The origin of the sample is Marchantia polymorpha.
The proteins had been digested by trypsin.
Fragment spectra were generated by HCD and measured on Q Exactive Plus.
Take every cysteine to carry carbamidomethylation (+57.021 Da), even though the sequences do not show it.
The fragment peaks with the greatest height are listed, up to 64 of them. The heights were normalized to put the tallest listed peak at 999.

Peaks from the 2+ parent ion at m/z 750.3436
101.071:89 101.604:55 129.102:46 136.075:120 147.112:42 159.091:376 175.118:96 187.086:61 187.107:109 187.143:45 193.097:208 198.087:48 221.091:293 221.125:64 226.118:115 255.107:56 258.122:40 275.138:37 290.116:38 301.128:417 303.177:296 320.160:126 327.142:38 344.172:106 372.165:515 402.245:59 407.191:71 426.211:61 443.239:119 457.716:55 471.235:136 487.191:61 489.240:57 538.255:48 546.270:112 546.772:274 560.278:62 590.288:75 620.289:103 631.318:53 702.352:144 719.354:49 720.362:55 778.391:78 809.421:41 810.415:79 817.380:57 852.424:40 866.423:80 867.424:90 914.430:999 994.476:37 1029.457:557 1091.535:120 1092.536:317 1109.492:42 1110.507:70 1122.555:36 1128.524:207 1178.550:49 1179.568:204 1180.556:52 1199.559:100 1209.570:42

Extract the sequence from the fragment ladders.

Charge 2+ and m/z 750.3436 put the neutral mass of the precursor at 1498.673 Da.

y ladder (C-terminus first), start = water + proton (19.018):
y1 175.118: +156.100 = R
y2 303.177: +128.059 = Q
y? 489.240: +186.063 = a gap (could be W, or A + D, or E + G, in either order)
y? 560.278: +71.038 = A
y? 631.318: +71.040 = A
y? 702.352: +71.034 = A
y? 817.380: +115.028 = D
y? 914.430: +97.050 = P
y? 1029.457: +115.027 = D
y? 1128.524: +99.067 = V
y? 1199.559: +71.035 = A
Intact peptide (MH+) less the final y ion: 300.12 = a gap (could be H + Y, or N + W, in either order)

b series, read from the N-terminus, beginning at a proton (1.007):
b? 301.128: +300.121 = a gap (could be H + Y, or N + W, in either order)
b? 372.165: +71.037 = A
b? 471.235: +99.070 = V

Combined: {300.121}AVDPDAAA{186.063}QR. These steps give only the mass of each gap.

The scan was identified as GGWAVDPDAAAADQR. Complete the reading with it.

GGW accounts for the 300.121 gap (calc. 300.122).
AD accounts for the 186.063 gap (calc. 186.064).
Whole peptide: calculated 1498.680 Da, measured 1498.673.

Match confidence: 90%
Fragment matches:
175.118,y1
303.177,y2
489.240,y4
560.278,y5
631.318,y6
702.352,y7
817.380,y8
914.430,y9
457.716,y9(2+)
1029.457,y10
1128.524,y11
1199.559,y12
301.128,b3
372.165,b4
471.235,b5
1110.507,y11-H2O
344.172,a4
443.239,a5
258.122,int(WA)
101.071,imm. Q
159.091,imm. W